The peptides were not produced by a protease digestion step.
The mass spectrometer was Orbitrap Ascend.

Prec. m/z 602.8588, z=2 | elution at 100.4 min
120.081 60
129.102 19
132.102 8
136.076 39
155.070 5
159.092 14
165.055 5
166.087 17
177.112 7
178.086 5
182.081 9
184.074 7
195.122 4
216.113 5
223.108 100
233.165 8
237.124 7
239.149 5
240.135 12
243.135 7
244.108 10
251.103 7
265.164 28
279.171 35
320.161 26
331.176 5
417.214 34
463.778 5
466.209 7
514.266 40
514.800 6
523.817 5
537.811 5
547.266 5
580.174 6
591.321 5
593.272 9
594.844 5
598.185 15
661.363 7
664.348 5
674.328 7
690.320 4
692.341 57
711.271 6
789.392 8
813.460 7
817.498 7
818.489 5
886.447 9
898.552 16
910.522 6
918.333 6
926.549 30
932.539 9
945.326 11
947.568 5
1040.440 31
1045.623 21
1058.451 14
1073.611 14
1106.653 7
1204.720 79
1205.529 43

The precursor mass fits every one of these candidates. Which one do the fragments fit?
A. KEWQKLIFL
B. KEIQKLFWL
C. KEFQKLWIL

The answer is A. In terms of matched b and y ions, the counts are 7 for A, 3 for B and 4 for C.

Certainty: 0.98
Fragment ions:
ion	m/z
y1	132.102
y2	279.171
y7	947.568
b6	813.460
b7	926.549
b7^2+	463.778
b8	1073.611
b2-18	240.135
a7	898.552
a8	1045.623
imm(F)	120.081
imm(W)	159.092
Looks chimeric with: KYWDVPPPGF (2+), giving y1 166.087, y2 223.108, y3 320.161, y4 417.214, y5 514.266, b4 593.272, b5 692.341, b6 789.392, b7 886.447